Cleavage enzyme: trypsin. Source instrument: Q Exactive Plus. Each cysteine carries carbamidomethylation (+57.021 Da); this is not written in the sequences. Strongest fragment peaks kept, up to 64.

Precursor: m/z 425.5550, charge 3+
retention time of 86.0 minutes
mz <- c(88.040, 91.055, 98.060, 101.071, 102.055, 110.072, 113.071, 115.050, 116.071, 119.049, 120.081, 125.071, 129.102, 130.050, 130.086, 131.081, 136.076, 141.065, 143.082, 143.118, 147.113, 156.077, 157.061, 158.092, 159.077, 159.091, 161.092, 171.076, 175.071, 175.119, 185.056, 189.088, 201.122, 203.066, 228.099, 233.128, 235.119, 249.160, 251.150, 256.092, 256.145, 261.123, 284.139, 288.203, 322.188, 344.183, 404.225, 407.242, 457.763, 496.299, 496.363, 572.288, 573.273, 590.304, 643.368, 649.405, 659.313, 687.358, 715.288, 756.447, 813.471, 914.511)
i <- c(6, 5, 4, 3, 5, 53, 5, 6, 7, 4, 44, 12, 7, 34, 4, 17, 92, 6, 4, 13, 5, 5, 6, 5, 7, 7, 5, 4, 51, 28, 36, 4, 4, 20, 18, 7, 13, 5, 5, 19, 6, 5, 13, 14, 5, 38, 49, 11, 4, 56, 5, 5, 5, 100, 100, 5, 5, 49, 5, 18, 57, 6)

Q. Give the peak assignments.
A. a1 (88.040); immonium H (110.072); immonium F (120.081); internal SA-CO (131.081); internal SA-H2O (141.065); y1-NH3 (158.092); internal SA (159.077); internal ST-CO (161.092); internal ST-H2O (171.076); a2 (175.071); y1 (175.119); b2-H2O (185.056); internal ST (189.088); b2 (203.066); internal HI (251.150); b3-H2O (256.092); y2 (288.203); y5²⁺ (322.188); y7²⁺ (407.242); y8²⁺ (457.763); y4 (496.299); y5 (643.368); y6 (756.447); y7 (813.471); y8 (914.511)

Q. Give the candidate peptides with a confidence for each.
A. DSASTGLFAHIR - confident, 99%